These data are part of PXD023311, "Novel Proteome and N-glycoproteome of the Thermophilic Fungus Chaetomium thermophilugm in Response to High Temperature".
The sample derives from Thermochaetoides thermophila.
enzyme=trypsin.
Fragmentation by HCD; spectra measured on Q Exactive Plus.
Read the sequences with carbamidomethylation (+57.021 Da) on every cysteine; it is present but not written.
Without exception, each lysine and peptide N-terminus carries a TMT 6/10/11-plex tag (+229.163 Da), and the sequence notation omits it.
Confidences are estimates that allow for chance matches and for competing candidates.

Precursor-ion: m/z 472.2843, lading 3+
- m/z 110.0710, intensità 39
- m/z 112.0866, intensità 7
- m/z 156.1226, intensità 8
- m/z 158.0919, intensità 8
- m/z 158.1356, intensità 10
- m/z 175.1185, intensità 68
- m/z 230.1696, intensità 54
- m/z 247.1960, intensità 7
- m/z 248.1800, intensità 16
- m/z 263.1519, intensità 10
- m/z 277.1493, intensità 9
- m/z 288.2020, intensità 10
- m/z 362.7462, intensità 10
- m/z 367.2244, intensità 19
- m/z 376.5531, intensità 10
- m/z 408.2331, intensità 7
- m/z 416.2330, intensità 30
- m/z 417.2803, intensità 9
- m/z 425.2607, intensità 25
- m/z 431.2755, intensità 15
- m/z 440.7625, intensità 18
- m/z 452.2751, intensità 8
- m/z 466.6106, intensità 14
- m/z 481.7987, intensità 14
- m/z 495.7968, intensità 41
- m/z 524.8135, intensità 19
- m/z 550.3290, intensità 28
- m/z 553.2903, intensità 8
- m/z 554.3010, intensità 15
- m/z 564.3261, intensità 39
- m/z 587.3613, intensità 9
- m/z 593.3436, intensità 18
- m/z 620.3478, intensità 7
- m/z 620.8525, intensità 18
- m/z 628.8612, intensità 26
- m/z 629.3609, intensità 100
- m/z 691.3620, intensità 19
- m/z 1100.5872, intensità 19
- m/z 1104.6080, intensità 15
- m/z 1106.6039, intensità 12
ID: HKHEHLR (confidence 0.99)
Modified residues: only the fixed ones
Molecular formula: C57[13C]8H105N19[15N]2O14
Monoisotopic mass: 1413.8359 Da
Precursor mass error: -3.4 ppm
Backbone bonds with an ion: 6 of 6
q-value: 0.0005
Source protein: Acetolactate synthase small subunit-like protein (CTHT_0008710, G0S046)
Residues: 235-241
Protein's organism: Chaetomium thermophilum
Observed mass: 1413.831 Da
Order not shown by the fragments: none
Fragment matches:
| m/z | ion |
|---|---|
| 110.0710 | H immonium |
| 112.0866 | R-NH3 immonium |
| 158.0919 | y1-NH3 |
| 175.1185 | y1 |
| 230.1696 | tag ion |
| 288.2020 | y2 |
| 362.7462 | b2++ |
| 367.2244 | b1 |
| 408.2331 | y3-NH3 |
| 425.2607 | y3 |
| 431.2755 | b3++ |
| 466.6106 | precursor-NH3+++ |
| 495.7968 | b4++ |
| 524.8135 | y6++ |
| 554.3010 | y4 |
| 564.3261 | b5++ |
| 691.3620 | y5 |